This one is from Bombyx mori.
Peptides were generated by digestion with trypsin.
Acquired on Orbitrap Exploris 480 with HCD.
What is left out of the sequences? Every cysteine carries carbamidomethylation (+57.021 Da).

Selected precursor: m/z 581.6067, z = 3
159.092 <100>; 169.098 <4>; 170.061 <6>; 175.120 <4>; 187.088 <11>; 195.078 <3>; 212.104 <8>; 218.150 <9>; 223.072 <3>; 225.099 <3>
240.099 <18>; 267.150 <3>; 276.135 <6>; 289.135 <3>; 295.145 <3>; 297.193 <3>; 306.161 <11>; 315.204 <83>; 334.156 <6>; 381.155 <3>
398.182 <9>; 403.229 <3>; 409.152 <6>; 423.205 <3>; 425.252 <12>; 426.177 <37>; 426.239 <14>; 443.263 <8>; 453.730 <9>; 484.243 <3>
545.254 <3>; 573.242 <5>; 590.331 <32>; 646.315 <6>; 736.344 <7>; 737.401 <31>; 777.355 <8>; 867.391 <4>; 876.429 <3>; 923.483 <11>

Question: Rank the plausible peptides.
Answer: SHPVWEMVMNELDR
Conf.: very high, 99%

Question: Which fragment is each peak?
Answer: 159.092 -> imm W, 777.355 -> y6, 736.344 -> b6, 646.315 -> y5, 175.120 -> y1, 867.391 -> b7, 225.099 -> b2, 295.145 -> b5-H2O^2+, 876.429 -> y7, 403.229 -> y3

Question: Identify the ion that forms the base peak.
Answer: Ion: imm W. m/z: 159.092. Corresponds to the immonium ion of tryptophan.

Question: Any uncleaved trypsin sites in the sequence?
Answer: None.

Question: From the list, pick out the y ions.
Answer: y1, y3, y5, y6 and y7.